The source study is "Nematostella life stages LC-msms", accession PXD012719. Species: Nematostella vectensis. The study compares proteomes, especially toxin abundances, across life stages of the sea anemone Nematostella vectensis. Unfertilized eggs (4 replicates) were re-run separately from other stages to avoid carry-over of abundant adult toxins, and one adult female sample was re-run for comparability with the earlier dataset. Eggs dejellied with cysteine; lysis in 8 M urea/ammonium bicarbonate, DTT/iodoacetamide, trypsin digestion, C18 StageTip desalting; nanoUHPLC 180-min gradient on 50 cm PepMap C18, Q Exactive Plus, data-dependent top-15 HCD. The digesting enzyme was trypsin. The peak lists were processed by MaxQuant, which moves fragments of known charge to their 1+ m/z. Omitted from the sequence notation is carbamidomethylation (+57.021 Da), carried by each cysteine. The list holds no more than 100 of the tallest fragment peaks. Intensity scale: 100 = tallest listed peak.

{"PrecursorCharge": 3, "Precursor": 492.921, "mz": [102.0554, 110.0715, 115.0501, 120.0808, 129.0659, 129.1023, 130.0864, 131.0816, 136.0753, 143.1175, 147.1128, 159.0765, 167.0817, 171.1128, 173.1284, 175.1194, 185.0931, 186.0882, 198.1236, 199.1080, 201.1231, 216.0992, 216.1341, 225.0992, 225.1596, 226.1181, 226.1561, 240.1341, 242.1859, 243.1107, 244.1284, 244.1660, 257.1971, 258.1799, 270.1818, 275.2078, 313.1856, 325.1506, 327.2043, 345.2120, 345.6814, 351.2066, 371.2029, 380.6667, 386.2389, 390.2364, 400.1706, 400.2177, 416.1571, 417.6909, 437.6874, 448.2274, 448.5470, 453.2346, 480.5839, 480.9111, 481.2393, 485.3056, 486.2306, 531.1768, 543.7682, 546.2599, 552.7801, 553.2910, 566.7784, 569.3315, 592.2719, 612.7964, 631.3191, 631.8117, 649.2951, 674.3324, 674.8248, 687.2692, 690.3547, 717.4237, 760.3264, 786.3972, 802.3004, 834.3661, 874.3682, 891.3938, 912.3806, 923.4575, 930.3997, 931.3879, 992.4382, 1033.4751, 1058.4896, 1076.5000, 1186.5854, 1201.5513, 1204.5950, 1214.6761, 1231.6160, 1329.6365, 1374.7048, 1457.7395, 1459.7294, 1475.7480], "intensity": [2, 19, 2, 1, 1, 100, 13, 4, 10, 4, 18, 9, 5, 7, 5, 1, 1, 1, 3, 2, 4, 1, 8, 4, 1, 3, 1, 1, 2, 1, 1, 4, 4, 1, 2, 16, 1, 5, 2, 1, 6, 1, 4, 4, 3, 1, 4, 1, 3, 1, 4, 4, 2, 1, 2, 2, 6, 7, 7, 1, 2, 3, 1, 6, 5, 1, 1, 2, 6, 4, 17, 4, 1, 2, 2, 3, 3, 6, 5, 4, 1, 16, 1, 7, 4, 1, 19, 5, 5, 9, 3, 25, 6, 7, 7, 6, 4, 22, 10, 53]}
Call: SKGLVTGGQYDSHK, 0.99
Modified residues: none
Theoretical neutral mass: 1475.7369 Da
Explained intensity: 46%
Cleavages seen: 10 of 13
From protein: Peptidase C1A papain C-terminal domain-containing protein (NEMVEDRAFT_v1g191860, A7SNX0)
Protein positions: 87-100
Protein's organism: Nematostella vectensis
Fragment ions:
110.07  Imm-H
129.10  y1-H2O
130.09  y1-NH3
136.08  Imm-Y
147.11  y1
198.12  b2-H2O
199.11  b2-NH3
216.10  int. TGG
216.13  b2
243.11  int. GGQ
270.18  int. GLV
313.19  b7-H2O^2
325.15  y5^2
371.20  y3
380.67  y6-NH3^2
386.24  b4
417.69  y7^2
437.69  y8-NH3^2
485.31  b5
486.23  y4
546.26  y10^2
569.33  b6-NH3
649.30  y5
760.33  y6-NH3
834.37  y7
874.37  y8-NH3
891.39  y8
992.44  y9
1186.59  y11-H2O
1204.60  y11